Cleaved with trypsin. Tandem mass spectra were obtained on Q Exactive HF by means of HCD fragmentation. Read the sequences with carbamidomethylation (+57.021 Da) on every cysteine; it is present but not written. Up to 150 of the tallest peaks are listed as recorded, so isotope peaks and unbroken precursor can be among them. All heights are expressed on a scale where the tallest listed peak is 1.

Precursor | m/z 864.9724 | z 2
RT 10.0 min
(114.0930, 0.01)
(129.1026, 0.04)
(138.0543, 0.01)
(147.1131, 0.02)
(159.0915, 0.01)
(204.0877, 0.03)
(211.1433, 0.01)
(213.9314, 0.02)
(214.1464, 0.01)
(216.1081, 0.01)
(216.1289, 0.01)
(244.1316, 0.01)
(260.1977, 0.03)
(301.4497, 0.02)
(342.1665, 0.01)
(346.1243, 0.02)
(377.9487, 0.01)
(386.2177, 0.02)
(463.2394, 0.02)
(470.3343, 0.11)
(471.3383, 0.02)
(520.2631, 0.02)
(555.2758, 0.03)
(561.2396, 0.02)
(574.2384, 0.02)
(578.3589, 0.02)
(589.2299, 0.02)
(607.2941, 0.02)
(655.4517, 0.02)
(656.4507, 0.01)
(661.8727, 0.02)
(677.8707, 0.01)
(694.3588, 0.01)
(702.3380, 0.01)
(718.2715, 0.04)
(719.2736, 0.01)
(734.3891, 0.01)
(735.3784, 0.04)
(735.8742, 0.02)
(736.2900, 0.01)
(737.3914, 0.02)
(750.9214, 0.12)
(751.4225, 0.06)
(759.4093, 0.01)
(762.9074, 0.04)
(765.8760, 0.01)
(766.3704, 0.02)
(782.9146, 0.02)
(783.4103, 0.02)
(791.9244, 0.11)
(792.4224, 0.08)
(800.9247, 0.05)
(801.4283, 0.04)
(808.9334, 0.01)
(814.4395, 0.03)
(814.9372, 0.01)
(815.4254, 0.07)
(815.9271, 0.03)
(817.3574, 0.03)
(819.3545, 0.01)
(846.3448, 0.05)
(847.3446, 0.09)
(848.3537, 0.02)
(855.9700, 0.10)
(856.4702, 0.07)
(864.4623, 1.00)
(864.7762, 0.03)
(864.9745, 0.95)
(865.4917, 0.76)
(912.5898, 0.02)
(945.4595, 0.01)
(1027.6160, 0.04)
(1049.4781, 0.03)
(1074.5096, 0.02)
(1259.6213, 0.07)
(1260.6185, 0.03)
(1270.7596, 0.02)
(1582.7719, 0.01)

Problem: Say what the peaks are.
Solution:
m/z 129.1026: y1-H2O
m/z 147.1131: y1
m/z 211.1433: int PL
m/z 244.1316: int DK
m/z 260.1977: y2
m/z 346.1243: int DTE
m/z 470.3343: y4
m/z 471.3383: y4 13C
m/z 574.2384: b5
m/z 578.3589: y10(2+)
m/z 655.4517: y6
m/z 656.4507: y6 13C
m/z 702.3380: b6
m/z 735.3784: b13(2+)
m/z 735.8742: b13(2+) 13C
m/z 750.9214: y13(2+)
m/z 751.4225: y13(2+) 13C
m/z 782.9146: b14-H2O(2+)
m/z 783.4103: b14-H2O(2+) 13C
m/z 791.9244: b14(2+)
m/z 792.4224: b14(2+) 13C
m/z 817.3574: b7
m/z 855.9700: p-H2O(2+)
m/z 856.4702: p-H2O(2+) 13C
m/z 864.9745: p(2+)
m/z 912.5898: y8
m/z 945.4595: b8
m/z 1027.6160: y9
m/z 1074.5096: b9
m/z 1259.6213: b11
m/z 1260.6185: b11 13C
m/z 1270.7596: y11

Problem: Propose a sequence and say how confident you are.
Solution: LDTEDKDKEGKPLLK (99%)